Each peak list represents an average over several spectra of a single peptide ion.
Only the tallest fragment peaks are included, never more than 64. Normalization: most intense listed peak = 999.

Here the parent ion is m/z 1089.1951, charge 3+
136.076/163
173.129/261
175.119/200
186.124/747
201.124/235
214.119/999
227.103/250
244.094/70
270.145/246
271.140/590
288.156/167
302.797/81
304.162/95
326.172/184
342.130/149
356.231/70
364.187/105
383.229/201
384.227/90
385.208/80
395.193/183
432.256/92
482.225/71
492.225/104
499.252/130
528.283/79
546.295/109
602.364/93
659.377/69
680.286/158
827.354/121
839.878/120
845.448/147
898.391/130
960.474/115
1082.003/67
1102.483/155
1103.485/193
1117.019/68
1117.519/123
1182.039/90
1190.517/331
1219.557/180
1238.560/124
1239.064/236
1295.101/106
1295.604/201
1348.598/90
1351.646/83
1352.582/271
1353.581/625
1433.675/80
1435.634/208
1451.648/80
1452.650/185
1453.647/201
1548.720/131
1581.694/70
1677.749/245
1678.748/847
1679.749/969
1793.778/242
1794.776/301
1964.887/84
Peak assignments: 136.076 = imm. Y | 173.129 = a2 | 175.119 = y1 | 201.124 = b2 | 270.145 = b3-H2O | 288.156 = b3 | 304.162 = y2 | 364.187 = int. SLY | 383.229 = b4-H2O | 384.227 = b4-H2O M+1 | 432.256 = y3 | 546.295 = b5-H2O | 602.364 = y5 | 659.377 = b6-H2O | 845.448 = y7 | 960.474 = y8 | 1117.019 = y20^2 | 1117.519 = y20^2 M+1 | 1219.557 = y11 | 1238.560 = y22^2 | 1239.064 = y22^2 M+1 | 1295.101 = y23^2 | 1295.604 = y23^2 M+1 | 1348.598 = y12 | 1351.646 = y24^2 | 1435.634 = y13 | 1548.720 = y14 | 1677.749 = y15
Peptide: SLSLYLLNEAQNELELSEGSDDNEGIKER, confident, 99%
Modified residues: none
Explained intensity: 31%
Cleavages seen: 17 of 28
Order taken from the database: S1-L2, L4-Y5, N8-E9, A10-L14, G19-D21, N23-E24, G25-I26

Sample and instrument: This sample is of Escherichia coli origin. The method of fragmentation was HCD.